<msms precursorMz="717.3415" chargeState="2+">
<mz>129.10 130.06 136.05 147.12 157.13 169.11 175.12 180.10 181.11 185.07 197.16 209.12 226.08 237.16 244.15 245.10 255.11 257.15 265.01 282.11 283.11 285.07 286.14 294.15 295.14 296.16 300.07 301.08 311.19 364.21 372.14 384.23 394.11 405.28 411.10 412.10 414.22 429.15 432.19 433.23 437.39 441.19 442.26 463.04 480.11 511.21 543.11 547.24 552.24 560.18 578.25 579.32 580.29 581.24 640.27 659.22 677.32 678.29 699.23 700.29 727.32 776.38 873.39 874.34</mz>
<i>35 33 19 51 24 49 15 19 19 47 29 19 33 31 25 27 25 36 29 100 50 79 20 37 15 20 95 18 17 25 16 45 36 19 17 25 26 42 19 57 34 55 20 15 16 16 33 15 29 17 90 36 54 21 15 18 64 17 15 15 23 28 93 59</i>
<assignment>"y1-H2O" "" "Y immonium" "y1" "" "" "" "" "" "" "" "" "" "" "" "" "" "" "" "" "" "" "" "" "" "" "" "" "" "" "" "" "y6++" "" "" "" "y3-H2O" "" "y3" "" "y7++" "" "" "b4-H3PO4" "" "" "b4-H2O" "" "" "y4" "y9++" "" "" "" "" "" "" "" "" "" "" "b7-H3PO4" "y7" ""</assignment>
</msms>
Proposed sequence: DYS(+79.97)DSLLKREK
Confidence: 95%
Chemical formula: C58H97N16O24P; Theoretical neutral mass: 1432.6599 Da; Matched intensity: 23%; Neutral mass: 1432.668 Da; Order not fixed by the main ion series: D1-Y2, S3-D4, R9-E10

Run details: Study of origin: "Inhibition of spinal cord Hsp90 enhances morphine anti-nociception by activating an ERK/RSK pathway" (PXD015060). Source organism: Mus musculus. Conditions of this sample: material: spinal cord lysate; extract: SDS-PAGE gel slice, in-gel trypsin digest. MS instrument: Orbitrap Fusion Lumos. Fragment masses are of low resolution, good to about 0.5 m/z.